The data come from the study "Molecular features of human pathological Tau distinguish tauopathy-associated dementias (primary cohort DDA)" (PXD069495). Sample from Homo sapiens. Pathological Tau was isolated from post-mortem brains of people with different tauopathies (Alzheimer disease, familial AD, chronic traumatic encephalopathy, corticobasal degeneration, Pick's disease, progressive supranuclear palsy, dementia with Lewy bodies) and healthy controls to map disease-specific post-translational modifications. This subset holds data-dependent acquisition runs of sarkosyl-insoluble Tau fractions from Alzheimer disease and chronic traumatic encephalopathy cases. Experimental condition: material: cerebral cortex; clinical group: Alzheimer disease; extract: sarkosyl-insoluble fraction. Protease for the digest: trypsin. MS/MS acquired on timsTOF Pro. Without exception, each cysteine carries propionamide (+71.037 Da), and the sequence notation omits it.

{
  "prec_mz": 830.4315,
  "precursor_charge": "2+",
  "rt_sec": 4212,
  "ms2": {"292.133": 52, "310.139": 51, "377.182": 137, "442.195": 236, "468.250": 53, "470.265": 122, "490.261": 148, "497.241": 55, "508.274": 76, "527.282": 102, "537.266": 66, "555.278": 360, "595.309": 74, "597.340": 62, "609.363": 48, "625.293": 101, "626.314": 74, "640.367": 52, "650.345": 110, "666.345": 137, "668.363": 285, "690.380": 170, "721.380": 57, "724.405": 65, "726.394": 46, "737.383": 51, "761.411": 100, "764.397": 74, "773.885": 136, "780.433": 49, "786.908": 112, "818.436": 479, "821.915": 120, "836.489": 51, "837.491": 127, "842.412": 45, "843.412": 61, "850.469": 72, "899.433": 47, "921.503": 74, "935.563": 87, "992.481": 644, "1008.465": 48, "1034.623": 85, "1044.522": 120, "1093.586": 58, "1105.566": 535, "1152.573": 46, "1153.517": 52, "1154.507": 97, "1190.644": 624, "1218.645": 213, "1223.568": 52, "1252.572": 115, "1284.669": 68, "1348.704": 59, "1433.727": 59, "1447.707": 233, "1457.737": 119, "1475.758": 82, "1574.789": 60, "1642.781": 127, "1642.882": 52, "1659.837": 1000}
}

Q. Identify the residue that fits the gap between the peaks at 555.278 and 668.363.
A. The gap equals 113.085 and corresponds to leucine or isoleucine (L/I), which has a residue mass of 113.084.

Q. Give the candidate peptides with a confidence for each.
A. SPQELLCGASLISDR 99%

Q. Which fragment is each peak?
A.
- y3, 377.182
- b4, 442.195
- int(PQEL), 468.250
- y4, 490.261
- a5, 527.282
- b5-H2O, 537.266
- b5, 555.278
- a6, 640.367
- b6-H2O, 650.345
- b6, 668.363
- y6, 690.380
- y7, 761.411
- y14++, 786.908
- y8, 818.436
- precursor-NH3++, 821.915
- b7, 842.412
- b8, 899.433
- y9, 992.481
- y10, 1105.566
- b11-H2O, 1152.573
- y11, 1218.645
- y13-H2O, 1457.737
- y13, 1475.758
- precursor, 1659.837

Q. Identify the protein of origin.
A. Prothrombin (F2, P00734), residues 385 to 399 (shared; other genes: 1).

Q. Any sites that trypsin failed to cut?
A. Missed cleavages: none.